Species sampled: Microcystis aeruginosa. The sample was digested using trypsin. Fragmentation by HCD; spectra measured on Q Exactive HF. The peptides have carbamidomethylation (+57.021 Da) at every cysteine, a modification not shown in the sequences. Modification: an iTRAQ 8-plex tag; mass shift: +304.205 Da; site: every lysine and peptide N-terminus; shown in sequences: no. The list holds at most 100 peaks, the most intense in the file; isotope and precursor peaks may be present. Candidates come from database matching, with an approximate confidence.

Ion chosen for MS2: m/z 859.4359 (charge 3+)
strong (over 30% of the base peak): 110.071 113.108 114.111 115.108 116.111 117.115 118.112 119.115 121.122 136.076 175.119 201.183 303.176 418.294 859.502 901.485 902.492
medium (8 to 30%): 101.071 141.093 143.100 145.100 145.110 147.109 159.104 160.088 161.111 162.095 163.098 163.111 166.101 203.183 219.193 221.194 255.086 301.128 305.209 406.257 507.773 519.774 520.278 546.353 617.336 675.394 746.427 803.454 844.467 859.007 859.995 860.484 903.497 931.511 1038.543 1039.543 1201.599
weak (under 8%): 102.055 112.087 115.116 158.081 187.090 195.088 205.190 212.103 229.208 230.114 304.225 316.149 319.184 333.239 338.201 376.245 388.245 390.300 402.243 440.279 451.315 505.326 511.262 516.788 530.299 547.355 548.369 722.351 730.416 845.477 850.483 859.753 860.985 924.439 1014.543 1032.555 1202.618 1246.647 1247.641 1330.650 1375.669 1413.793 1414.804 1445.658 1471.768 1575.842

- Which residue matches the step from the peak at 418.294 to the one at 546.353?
  A gap of 128.059 fits glutamine (Q), residue mass 128.059.

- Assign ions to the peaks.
  y1 at 175.119, y2 at 303.176, y3 at 402.243, y4 at 530.299, y5 at 617.336, y6 at 730.416, y7 at 844.467, y8 at 901.485, y9 at 1038.543, y9++ at 519.774, y10 at 1201.599, y11 at 1330.650, y12 at 1445.658, b1 at 418.294, b2 at 546.353, b3 at 675.394, b4 at 746.427, b5 at 803.454, b6 at 931.511, b7 at 1032.555, b9 at 1246.647, y9-NH3++ at 511.262, b7-H2O at 1014.543, a1 at 390.300, int. HG at 195.088, int. QT-H2O at 212.103, int. QT at 230.114, int. YH at 301.128, int. TVD at 316.149, Imm-Q at 101.071, Imm-E at 102.055, Imm-H at 110.071, Imm-R-NH3 at 112.087, Imm-Y at 136.076, whole tag at 305.209, reporter ion at 113.108, reporter ion at 114.111, reporter ion at 115.108, reporter ion at 115.116, reporter ion at 116.111, reporter ion at 117.115, reporter ion at 118.112, reporter ion at 119.115, reporter ion at 121.122, y9++ iso1 at 520.278, b2 iso1 at 547.355, y7 iso1 at 845.477, y8 iso1 at 902.492, y8 iso2 at 903.497, y9 iso1 at 1039.543, b9 iso1 at 1247.641

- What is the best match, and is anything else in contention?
  LQEAGQTVDEYHGNLSQVQR
Match confidence: 99%

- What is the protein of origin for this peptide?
  RNA helicase (MAE_28960, B0JJS6), residues 262 to 281.

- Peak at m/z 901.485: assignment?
  The signal at m/z 901.485 is annotated y8: the last 8 residues (GNLSQVQR), charge 1+.

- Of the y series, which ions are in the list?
  y1, y2, y3, y4, y5, y6, y7, y8, y9, y10, y11 and y12.